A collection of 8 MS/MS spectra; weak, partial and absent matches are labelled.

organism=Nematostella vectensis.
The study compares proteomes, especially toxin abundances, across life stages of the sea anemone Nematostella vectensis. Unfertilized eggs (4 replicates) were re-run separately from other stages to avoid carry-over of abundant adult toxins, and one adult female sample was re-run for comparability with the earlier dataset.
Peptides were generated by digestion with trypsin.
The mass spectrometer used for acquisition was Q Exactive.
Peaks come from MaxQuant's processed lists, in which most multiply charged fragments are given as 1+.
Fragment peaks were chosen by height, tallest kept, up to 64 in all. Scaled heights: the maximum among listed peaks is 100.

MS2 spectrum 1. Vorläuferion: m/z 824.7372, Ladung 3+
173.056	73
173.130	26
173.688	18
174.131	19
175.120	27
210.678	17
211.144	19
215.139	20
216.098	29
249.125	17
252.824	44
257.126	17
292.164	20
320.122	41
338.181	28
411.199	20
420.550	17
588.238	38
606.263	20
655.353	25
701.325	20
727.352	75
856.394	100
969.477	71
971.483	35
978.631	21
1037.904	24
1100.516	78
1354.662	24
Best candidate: (+43.01)-EFANTLLGVQQQMLEFNQYR 40%
Interpreted peaks:
173.056	73 b1
173.130	26 unknown
173.688	18 unknown
174.131	19 unknown
175.120	27 y1
210.678	17 unknown
211.144	19 unknown
215.139	20 int(TL)
216.098	29 int(NT)
249.125	17 unknown
252.824	44 unknown
257.126	17 int(QQ)
292.164	20 unknown
320.122	41 b2
338.181	28 y2
411.199	20 unknown
420.550	17 unknown
588.238	38 b5-18
606.263	20 unknown
655.353	25 unknown
701.325	20 b6-18
727.352	75 y5
856.394	100 y6
969.477	71 y7
971.483	35 b9-17
978.631	21 unknown
1037.904	24 unknown
1100.516	78 y8
1354.662	24 b12-18

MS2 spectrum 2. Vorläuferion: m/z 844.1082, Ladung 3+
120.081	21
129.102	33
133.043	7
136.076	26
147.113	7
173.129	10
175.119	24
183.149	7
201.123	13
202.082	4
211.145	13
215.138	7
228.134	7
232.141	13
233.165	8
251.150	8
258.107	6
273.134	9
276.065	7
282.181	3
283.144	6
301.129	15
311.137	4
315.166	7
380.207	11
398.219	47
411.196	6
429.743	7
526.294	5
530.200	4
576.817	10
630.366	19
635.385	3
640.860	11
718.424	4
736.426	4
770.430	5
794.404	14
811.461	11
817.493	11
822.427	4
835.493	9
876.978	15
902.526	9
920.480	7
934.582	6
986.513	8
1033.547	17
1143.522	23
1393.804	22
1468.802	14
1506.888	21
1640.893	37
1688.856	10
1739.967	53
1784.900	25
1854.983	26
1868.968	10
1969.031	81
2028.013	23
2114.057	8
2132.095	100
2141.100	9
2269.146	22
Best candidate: FIHYNDVTAPLALTDLDRLEGR via the M+1 peak 99%
Interpreted peaks:
120.081	21 immonium F
129.102	33 unknown
133.043	7 unknown
136.076	26 immonium Y
147.113	7 unknown
173.129	10 int(VT-28)
175.119	24 y1
183.149	7 int(PL-28)
201.123	13 int(VT)
202.082	4 unknown
211.145	13 int(PL)
215.138	7 int(LT)
228.134	7 unknown
232.141	13 y2
233.165	8 a2
251.150	8 int(IH)
258.107	6 unknown
273.134	9 int(HY-28)
276.065	7 unknown
282.181	3 int(APL)
283.144	6 unknown
301.129	15 int(HY)
311.137	4 unknown
315.166	7 unknown
380.207	11 b3-18
398.219	47 b3
411.196	6 unknown
429.743	7 y7^2+
526.294	5 unknown
530.200	4 int(HYND)
576.817	10 unknown
630.366	19 y5
635.385	3 unknown
640.860	11 unknown
718.424	4 unknown
736.426	4 unknown
770.430	5 y14^2+
794.404	14 unknown
811.461	11 unknown
817.493	11 unknown
822.427	4 unknown
835.493	9 unknown
876.978	15 unknown
902.526	9 unknown
920.480	7 unknown
934.582	6 unknown
986.513	8 unknown
1033.547	17 unknown
1143.522	23 unknown
1393.804	22 unknown
1468.802	14 y13
1506.888	21 unknown
1640.893	37 y15
1688.856	10 unknown
1739.967	53 y16
1784.900	25 b16
1854.983	26 y17
1868.968	10 unknown
1969.031	81 y18
2028.013	23 unknown
2114.057	8 y19-18
2132.095	100 y19
2141.100	9 unknown
2269.146	22 y20

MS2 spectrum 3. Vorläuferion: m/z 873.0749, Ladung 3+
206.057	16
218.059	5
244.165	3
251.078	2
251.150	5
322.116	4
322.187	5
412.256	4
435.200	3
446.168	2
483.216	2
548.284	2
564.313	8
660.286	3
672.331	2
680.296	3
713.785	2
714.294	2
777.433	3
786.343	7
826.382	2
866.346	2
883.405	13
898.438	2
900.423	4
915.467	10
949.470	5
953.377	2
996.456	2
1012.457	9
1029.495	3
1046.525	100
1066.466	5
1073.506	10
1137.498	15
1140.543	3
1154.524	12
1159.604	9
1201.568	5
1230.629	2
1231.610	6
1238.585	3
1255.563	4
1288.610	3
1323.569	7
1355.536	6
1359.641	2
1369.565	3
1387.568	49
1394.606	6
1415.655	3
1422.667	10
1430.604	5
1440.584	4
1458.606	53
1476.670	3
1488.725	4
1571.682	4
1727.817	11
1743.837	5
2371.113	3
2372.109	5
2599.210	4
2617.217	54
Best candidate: MNPFDRGDTLTIDKEGYLC(+57.02)QSR via the M+1 peak 75% / MN(+0.98)PFDRGDTLTIDKEGYLC(+57.02)QSR 5%
Interpreted peaks, taking the likeliest candidate:
206.057	16 unknown
218.059	5 unknown
244.165	3 unknown
251.078	2 unknown
251.150	5 unknown
322.116	4 unknown
322.187	5 unknown
412.256	4 unknown
435.200	3 unknown
446.168	2 unknown
483.216	2 unknown
548.284	2 unknown
564.313	8 unknown
660.286	3 unknown
672.331	2 unknown
680.296	3 unknown
713.785	2 unknown
714.294	2 unknown
777.433	3 unknown
786.343	7 unknown
826.382	2 y6
866.346	2 unknown
883.405	13 y7
898.438	2 unknown
900.423	4 unknown
915.467	10 unknown
949.470	5 unknown
953.377	2 unknown
996.456	2 unknown
1012.457	9 y8
1029.495	3 unknown
1046.525	100 unknown
1066.466	5 unknown
1073.506	10 unknown
1137.498	15 unknown
1140.543	3 y9
1154.524	12 unknown
1159.604	9 unknown
1201.568	5 unknown
1230.629	2 unknown
1231.610	6 unknown
1238.585	3 unknown
1255.563	4 y10
1288.610	3 unknown
1323.569	7 unknown
1355.536	6 unknown
1359.641	2 unknown
1369.565	3 unknown
1387.568	49 unknown
1394.606	6 unknown
1415.655	3 unknown
1422.667	10 unknown
1430.604	5 unknown
1440.584	4 unknown
1458.606	53 unknown
1476.670	3 b13
1488.725	4 unknown
1571.682	4 unknown
1727.817	11 unknown
1743.837	5 unknown
2371.113	3 y20
2372.109	5 y20 iso1
2599.210	4 unknown
2617.217	54 unknown

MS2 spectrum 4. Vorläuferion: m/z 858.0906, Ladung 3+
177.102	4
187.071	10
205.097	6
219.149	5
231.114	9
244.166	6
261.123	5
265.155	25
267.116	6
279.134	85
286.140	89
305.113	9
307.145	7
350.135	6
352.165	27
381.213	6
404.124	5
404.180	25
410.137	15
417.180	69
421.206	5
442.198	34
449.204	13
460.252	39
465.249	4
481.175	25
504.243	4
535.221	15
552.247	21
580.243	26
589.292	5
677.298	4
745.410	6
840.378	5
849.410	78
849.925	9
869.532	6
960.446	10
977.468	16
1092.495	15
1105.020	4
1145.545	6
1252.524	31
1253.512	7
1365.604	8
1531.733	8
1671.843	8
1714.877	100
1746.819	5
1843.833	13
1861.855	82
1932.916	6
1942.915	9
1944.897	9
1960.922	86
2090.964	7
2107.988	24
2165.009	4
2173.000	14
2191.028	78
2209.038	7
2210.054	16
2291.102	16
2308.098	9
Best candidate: IGTHTNWNKHENVGSADVFTVFV 65%
Interpreted peaks:
177.102	4 unknown
187.071	10 unknown
205.097	6 unknown
219.149	5 unknown
231.114	9 unknown
244.166	6 a3
261.123	5 unknown
265.155	25 y2
267.116	6 unknown
279.134	85 unknown
286.140	89 int(ADV)
305.113	9 unknown
307.145	7 unknown
350.135	6 unknown
352.165	27 unknown
381.213	6 unknown
404.124	5 unknown
404.180	25 unknown
410.137	15 unknown
417.180	69 unknown
421.206	5 unknown
442.198	34 unknown
449.204	13 unknown
460.252	39 unknown
465.249	4 unknown
481.175	25 unknown
504.243	4 unknown
535.221	15 unknown
552.247	21 unknown
580.243	26 unknown
589.292	5 unknown
677.298	4 unknown
745.410	6 unknown
840.378	5 unknown
849.410	78 unknown
849.925	9 unknown
869.532	6 unknown
960.446	10 unknown
977.468	16 unknown
1092.495	15 unknown
1105.020	4 b20^2+
1145.545	6 b21-18^2+
1252.524	31 unknown
1253.512	7 unknown
1365.604	8 unknown
1531.733	8 b13
1671.843	8 unknown
1714.877	100 unknown
1746.819	5 b16
1843.833	13 b17-18
1861.855	82 b17
1932.916	6 a18
1942.915	9 b18-18
1944.897	9 unknown
1960.922	86 b18
2090.964	7 b19-17
2107.988	24 b19
2165.009	4 unknown
2173.000	14 unknown
2191.028	78 b20-18
2209.038	7 b20
2210.054	16 b20 iso1
2291.102	16 b21-17
2308.098	9 b21

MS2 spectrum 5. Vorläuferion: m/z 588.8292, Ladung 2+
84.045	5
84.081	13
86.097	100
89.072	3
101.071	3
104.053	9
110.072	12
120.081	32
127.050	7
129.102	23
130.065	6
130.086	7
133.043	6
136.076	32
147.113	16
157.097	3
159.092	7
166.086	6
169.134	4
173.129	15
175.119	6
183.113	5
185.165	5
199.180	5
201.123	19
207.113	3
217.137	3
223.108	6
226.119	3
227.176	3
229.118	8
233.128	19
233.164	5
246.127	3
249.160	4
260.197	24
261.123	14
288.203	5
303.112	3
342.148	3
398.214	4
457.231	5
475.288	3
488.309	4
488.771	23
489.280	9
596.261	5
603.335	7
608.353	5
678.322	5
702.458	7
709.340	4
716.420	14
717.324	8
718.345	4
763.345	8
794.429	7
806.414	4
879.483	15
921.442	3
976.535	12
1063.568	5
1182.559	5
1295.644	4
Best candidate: ISPYLDLDIK 99%
Specificity: one end was not made by the enzyme
Interpreted peaks:
84.045	5 unknown
84.081	13 immonium K-17
86.097	100 immonium L/I
89.072	3 unknown
101.071	3 unknown
104.053	9 unknown
110.072	12 unknown
120.081	32 unknown
127.050	7 unknown
129.102	23 y1-18
130.065	6 unknown
130.086	7 y1-17
133.043	6 unknown
136.076	32 immonium Y
147.113	16 y1
157.097	3 unknown
159.092	7 unknown
166.086	6 unknown
169.134	4 unknown
173.129	15 a2
175.119	6 unknown
183.113	5 b2-18
185.165	5 unknown
199.180	5 unknown
201.123	19 b2
207.113	3 unknown
217.137	3 unknown
223.108	6 unknown
226.119	3 unknown
227.176	3 unknown
229.118	8 int(LD)
233.128	19 int(PY-28)
233.164	5 unknown
246.127	3 unknown
249.160	4 unknown
260.197	24 y2
261.123	14 int(PY)
288.203	5 unknown
303.112	3 unknown
342.148	3 unknown
398.214	4 unknown
457.231	5 int(LDLD)
475.288	3 unknown
488.309	4 y4
488.771	23 y8^2+
489.280	9 unknown
596.261	5 unknown
603.335	7 y5
608.353	5 unknown
678.322	5 unknown
702.458	7 unknown
709.340	4 unknown
716.420	14 y6
717.324	8 unknown
718.345	4 unknown
763.345	8 unknown
794.429	7 unknown
806.414	4 unknown
879.483	15 y7
921.442	3 unknown
976.535	12 y8
1063.568	5 y9
1182.559	5 unknown
1295.644	4 unknown

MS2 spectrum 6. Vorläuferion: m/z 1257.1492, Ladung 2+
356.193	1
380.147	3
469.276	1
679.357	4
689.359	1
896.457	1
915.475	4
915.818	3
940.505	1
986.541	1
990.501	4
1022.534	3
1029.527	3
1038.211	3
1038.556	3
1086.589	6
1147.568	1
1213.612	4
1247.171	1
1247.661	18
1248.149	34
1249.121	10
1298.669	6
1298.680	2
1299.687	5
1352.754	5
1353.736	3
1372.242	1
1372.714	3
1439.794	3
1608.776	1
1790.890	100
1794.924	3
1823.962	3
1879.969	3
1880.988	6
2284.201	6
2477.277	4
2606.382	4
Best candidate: QVQLYGPTN(+0.98)ASPIINHVASFAQR via the M+1 peak 85%
Interpreted peaks:
356.193	1 b3
380.147	3 unknown
469.276	1 b4
679.357	4 y6
689.359	1 b6
896.457	1 unknown
915.475	4 y8
915.818	3 unknown
940.505	1 unknown
986.541	1 unknown
990.501	4 unknown
1022.534	3 y19^2+
1029.527	3 y9
1038.211	3 unknown
1038.556	3 unknown
1086.589	6 unknown
1147.568	1 unknown
1213.612	4 unknown
1247.171	1 unknown
1247.661	18 parent-18^2+
1248.149	34 parent-17^2+
1249.121	10 unknown
1298.669	6 unknown
1298.680	2 unknown
1299.687	5 unknown
1352.754	5 y12
1353.736	3 unknown
1372.242	1 unknown
1372.714	3 unknown
1439.794	3 y13
1608.776	1 unknown
1790.890	100 unknown
1794.924	3 unknown
1823.962	3 y17
1879.969	3 unknown
1880.988	6 y18
2284.201	6 unknown
2477.277	4 unknown
2606.382	4 unknown

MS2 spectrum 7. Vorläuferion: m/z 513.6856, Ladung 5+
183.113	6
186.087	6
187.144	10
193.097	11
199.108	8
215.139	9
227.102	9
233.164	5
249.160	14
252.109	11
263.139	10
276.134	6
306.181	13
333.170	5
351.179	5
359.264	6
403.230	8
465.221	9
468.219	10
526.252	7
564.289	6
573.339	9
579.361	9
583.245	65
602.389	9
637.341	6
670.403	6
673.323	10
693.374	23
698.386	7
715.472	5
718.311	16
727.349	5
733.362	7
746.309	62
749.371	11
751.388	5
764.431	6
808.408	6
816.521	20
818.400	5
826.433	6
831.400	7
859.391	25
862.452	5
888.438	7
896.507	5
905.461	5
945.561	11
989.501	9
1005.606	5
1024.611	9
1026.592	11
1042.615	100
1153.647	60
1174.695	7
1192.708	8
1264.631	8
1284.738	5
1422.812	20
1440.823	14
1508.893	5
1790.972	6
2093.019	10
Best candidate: TKLHVKPSISTFTLGQVNVHNPF 90%
Specificity: one end was not made by the enzyme
Interpreted peaks:
183.113	6 unknown
186.087	6 unknown
187.144	10 unknown
193.097	11 unknown
199.108	8 unknown
215.139	9 unknown
227.102	9 unknown
233.164	5 unknown
249.160	14 unknown
252.109	11 unknown
263.139	10 y2
276.134	6 unknown
306.181	13 unknown
333.170	5 unknown
351.179	5 unknown
359.264	6 unknown
403.230	8 unknown
465.221	9 unknown
468.219	10 unknown
526.252	7 unknown
564.289	6 unknown
573.339	9 unknown
579.361	9 b5
583.245	65 unknown
602.389	9 unknown
637.341	6 unknown
670.403	6 b12^2+
673.323	10 unknown
693.374	23 unknown
698.386	7 unknown
715.472	5 unknown
718.311	16 unknown
727.349	5 y6
733.362	7 unknown
746.309	62 unknown
749.371	11 unknown
751.388	5 unknown
764.431	6 unknown
808.408	6 unknown
816.521	20 unknown
818.400	5 unknown
826.433	6 y7
831.400	7 unknown
859.391	25 unknown
862.452	5 unknown
888.438	7 unknown
896.507	5 unknown
905.461	5 unknown
945.561	11 unknown
989.501	9 unknown
1005.606	5 unknown
1024.611	9 unknown
1026.592	11 unknown
1042.615	100 unknown
1153.647	60 unknown
1174.695	7 b11-18
1192.708	8 b11
1264.631	8 unknown
1284.738	5 unknown
1422.812	20 b13-18
1440.823	14 b13
1508.893	5 unknown
1790.972	6 unknown
2093.019	10 unknown

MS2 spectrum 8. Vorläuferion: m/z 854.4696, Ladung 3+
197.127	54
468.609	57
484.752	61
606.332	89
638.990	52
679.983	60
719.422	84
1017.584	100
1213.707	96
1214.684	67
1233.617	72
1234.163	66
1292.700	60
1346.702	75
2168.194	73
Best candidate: TFDQLEKELELPVGQLLGLFNR via the M+2 peak 60%
Interpreted peaks:
197.127	54 int(PV)
468.609	57 unknown
484.752	61 unknown
606.332	89 y5
638.990	52 unknown
679.983	60 unknown
719.422	84 y6
1017.584	100 y9
1213.707	96 y11
1214.684	67 unknown
1233.617	72 b10
1234.163	66 unknown
1292.700	60 unknown
1346.702	75 b11
2168.194	73 unknown